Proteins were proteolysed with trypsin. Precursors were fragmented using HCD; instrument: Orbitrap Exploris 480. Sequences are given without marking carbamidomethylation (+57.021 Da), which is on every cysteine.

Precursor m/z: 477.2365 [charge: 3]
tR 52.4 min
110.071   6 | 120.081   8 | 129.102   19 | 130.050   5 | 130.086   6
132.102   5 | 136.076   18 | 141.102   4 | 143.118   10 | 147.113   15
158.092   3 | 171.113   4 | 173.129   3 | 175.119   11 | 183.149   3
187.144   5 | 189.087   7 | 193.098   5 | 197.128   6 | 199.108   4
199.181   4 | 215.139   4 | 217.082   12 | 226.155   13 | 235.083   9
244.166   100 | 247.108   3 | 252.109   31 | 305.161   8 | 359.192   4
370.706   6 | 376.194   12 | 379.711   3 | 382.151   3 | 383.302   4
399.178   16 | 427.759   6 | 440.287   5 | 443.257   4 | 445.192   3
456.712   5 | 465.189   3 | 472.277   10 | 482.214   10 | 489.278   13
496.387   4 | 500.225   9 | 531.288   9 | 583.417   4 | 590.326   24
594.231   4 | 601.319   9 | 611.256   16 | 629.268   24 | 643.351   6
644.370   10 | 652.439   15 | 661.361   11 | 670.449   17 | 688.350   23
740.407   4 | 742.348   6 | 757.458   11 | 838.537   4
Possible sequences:
#1 NHFTELSEIDPK (confidence 0.99)
Modified residues: none | Chemical formula: C63H96N16O22 | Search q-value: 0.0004 | Residues whose order the peaks leave open: N1-H2
Peak labels: 147.11 -> y1, 244.17 -> y2, 359.19 -> y3, 472.28 -> y4, 601.32 -> y5, 688.35 -> y6, 252.11 -> b2, 399.18 -> b3, 500.23 -> b4, 629.27 -> b5, 742.35 -> b6, 129.10 -> y1-H2O, 130.09 -> y1-NH3, 226.16 -> y2-H2O, 235.08 -> b2-NH3, 382.15 -> b3-NH3, 482.21 -> b4-H2O, 611.26 -> b5-H2O, 189.09 -> int(SE-CO), 217.08 -> int(SE), 445.19 -> int(SEID), 110.07 -> imm(H), 120.08 -> imm(F)